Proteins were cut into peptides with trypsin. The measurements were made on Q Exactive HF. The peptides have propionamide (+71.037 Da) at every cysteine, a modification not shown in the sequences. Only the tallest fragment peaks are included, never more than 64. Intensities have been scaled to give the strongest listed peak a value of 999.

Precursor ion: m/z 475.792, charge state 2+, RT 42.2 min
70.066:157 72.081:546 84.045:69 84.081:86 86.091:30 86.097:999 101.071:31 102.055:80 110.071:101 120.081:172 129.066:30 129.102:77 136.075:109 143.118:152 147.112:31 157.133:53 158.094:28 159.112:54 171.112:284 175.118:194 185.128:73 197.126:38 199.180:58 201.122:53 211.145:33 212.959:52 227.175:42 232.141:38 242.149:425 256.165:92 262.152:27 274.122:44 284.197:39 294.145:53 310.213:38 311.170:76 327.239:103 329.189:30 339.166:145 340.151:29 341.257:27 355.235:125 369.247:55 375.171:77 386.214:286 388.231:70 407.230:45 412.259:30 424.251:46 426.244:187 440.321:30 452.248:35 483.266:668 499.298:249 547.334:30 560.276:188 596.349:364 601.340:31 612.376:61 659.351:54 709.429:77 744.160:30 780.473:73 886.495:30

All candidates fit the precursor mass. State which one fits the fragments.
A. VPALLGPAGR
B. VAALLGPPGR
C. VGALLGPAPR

B - VAALLGPPGR.

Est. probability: 0.99
Interpreted peaks:
70.066: P immonium
72.081: V immonium
86.097: L/I immonium
143.118: a2
157.133: internal AL-CO
158.094: y1-NH3
171.112: b2
175.118: y1
185.128: internal AL
199.180: internal LL-CO
227.175: internal LL
232.141: y2
242.149: b3
256.165: internal AAL
284.197: internal LLG
327.239: a4
329.189: y3
355.235: b4
369.247: internal AALL
426.244: y4
483.266: y5
596.349: y6
709.429: y7
780.473: y8